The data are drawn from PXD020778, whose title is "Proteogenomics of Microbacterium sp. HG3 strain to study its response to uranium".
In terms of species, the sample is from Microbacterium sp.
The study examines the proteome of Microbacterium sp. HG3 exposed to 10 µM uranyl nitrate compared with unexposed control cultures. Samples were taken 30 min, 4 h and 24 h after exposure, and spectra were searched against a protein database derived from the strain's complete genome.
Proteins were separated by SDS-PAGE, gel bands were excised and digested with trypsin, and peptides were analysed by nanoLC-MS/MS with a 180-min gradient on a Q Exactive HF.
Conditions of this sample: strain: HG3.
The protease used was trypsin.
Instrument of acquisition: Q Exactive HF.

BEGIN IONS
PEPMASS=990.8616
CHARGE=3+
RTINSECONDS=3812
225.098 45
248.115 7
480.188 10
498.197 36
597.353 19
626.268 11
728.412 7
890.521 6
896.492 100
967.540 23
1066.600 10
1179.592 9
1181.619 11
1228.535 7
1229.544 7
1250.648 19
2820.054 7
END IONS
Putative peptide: ALRQQPPVSSDAPTEVLDVAPAPAAASVGR, 90%
Mods: none
Theoretical neutral mass: 2969.5570 Da
Bonds covered: 9 of 29
Observed mass: 2969.563 Da
Residues the ladder does not order: A1-Q5, P6-V8, S9-D11, P13-L17, P21-A22, P23-R30
What each peak is:
597.353  b(5)
728.412  y(8)
890.521  b(8)
896.492  y(10)
967.540  y(11)
1066.600  y(12)
1179.592  b(11)
1181.619  y(13)
1250.648  b(12)